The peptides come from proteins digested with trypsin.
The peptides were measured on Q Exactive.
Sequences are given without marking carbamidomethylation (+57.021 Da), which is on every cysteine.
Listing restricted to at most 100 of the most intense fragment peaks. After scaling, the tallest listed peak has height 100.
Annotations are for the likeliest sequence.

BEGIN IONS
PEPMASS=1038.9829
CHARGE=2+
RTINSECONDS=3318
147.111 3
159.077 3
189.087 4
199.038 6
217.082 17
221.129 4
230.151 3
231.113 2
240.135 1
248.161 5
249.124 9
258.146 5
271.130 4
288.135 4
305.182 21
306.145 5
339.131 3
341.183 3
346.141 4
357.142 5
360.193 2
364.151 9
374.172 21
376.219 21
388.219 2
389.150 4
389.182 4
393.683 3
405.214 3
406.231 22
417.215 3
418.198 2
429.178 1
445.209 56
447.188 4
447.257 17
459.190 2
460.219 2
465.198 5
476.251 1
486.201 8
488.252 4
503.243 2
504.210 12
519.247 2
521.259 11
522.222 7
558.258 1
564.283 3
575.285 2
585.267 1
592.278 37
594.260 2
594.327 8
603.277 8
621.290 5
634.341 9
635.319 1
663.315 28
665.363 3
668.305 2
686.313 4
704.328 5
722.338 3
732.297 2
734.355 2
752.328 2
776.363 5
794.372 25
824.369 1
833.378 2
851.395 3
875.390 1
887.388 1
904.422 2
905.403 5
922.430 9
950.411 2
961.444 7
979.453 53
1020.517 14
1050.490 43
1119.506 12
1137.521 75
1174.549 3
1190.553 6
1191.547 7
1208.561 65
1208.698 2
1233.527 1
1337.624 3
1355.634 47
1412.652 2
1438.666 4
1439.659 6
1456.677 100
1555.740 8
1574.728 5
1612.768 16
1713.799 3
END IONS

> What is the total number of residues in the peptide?
The peptide is 20 residues long.

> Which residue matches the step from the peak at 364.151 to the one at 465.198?
The match is threonine (T): gap 101.047, residue mass 101.048.

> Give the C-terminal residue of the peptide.
Lysine (K).

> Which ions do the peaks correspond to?
y1	147.111
y2	248.161
y3	305.182
y4	406.231
y5	521.259
y6	634.341
y7	794.372
y8	922.430
y9	979.453
y10	1050.490
y11	1137.521
y12	1208.561
y13	1355.634
y14	1456.677
y15	1555.740
y16	1612.768
y17	1713.799
b2	217.082
b3	364.151
b4	465.198
b5	522.222
b6	621.290
b7	722.338
y2-18	230.151
y4-18	388.219
y5-18	503.243
y7-18	776.363
y8-18	904.422
y8-17	905.403
y9-18	961.444
y11-18	1119.506
y12-18	1190.553
y13-18	1337.624
y14-18	1438.666
y14-17	1439.659
b3-18	346.141
b4-18	447.188
b5-18	504.210
b6-18	603.277
b7-18	704.328
b8-18	851.395
a2	189.087
int TG	159.077
int FT-28	221.129
int FT-18	231.113
int TGV-18	240.135
int FT	249.124
int TGV	258.146
int FTG-18	288.135
int FTG	306.145
int CLD	389.150
int FTGV	405.214
y12-18+i	1191.547

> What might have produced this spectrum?
SEFTGVTFASAGQCLDTGTK (confident, 99%)

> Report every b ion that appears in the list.
b2, b3, b4, b5, b6 and b7.

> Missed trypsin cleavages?
Missed cleavages: none.